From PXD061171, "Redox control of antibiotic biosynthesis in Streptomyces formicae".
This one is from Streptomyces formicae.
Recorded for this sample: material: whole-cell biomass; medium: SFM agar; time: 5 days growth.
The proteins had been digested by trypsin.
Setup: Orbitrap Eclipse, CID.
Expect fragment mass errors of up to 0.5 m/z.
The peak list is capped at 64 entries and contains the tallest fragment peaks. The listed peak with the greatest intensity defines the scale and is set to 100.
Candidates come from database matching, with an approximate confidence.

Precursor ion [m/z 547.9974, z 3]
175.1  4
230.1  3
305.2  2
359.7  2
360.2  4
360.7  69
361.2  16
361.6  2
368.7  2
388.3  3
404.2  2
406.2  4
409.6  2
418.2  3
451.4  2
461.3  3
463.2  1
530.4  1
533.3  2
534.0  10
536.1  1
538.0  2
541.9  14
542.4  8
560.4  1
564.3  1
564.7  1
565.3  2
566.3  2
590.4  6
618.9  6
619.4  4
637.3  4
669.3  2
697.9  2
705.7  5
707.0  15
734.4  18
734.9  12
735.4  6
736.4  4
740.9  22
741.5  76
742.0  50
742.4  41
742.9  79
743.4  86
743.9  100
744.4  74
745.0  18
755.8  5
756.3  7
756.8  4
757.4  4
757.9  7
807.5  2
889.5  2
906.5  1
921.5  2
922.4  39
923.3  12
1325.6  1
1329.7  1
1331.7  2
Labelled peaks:
ion	m/z
y1	175.1
y3++	360.7
b1	406.2
y4++	418.2
y7-H2O++	538.0
prec-H2O+++	541.9
y9++	618.9
b4	637.3
b9++	734.4
b6	807.5
y5	906.5
b7	922.4
b7 isotope	923.3
Best hit: (+304.21)-TGSSVADIK(+304.21)R
Match probability: 0.99
Not ruled out: none found
Modifications: a TMTpro tag on the N-terminus and a TMTpro tag on K9
Chemical formula: C58[13C]14H126N16[15N]4O22
Error: -0.2 ppm
Share of listed intensity explained: 20%
Bonds covered: 6 of 9
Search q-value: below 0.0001
Protein match: Malate dehydrogenase (mdh, A0A291QDZ5)
Taxon: Streptomyces formicae
Observed mass: 1640.970 Da